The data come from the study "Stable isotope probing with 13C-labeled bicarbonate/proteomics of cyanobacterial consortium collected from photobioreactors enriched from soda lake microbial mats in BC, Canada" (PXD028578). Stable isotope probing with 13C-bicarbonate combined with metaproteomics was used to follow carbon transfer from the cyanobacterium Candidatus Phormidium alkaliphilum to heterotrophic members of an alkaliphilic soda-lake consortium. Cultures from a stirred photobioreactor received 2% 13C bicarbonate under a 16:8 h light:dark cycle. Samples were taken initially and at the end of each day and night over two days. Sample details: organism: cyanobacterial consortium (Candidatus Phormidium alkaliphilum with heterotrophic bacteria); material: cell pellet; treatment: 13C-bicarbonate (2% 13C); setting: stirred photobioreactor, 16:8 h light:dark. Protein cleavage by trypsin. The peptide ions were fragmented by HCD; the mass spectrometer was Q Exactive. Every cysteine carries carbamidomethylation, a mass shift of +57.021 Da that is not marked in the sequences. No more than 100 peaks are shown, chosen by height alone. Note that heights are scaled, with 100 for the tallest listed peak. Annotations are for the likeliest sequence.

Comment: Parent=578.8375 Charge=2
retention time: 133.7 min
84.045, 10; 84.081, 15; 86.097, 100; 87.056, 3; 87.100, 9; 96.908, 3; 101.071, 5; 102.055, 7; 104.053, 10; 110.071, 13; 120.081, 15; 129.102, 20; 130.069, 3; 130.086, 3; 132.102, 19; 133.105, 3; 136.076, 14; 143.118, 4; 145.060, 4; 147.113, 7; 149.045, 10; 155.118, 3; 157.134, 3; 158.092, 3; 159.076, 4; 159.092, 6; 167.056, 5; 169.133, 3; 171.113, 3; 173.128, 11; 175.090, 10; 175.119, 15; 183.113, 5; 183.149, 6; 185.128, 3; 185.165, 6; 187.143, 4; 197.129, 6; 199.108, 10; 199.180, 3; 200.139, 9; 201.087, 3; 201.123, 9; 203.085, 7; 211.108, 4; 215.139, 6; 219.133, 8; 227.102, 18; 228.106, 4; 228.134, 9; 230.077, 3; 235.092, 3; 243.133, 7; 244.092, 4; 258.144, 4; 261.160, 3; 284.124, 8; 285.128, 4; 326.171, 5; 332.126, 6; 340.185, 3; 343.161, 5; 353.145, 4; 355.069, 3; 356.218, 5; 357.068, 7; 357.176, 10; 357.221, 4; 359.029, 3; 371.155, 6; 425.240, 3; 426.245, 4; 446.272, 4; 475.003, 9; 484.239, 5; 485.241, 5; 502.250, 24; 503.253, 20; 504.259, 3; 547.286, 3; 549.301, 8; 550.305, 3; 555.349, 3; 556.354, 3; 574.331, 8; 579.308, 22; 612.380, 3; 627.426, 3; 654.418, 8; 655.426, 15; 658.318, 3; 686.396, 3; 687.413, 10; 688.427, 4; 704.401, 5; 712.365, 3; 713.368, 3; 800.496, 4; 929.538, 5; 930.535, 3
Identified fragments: 84.05 immonium E-H2O; 86.10 immonium L/I; 87.06 immonium N; 87.10 immonium L/I iso1; 101.07 immonium Q; 102.06 immonium E; 158.09 y1-NH3; 175.12 y1; 200.14 a2; 211.11 b2-NH3; 228.13 b2; 356.22 internal ELI; 357.18 b3; 446.27 y4; 574.33 y5; 687.41 y6; 800.50 y7; 929.54 y8; 930.54 y8 iso1
Ranked matches:
1. INELIQALSR 99%
Modified residues: none
Theoretical neutral mass: 1155.6612 Da
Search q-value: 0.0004
Observed mass: 1155.660 Da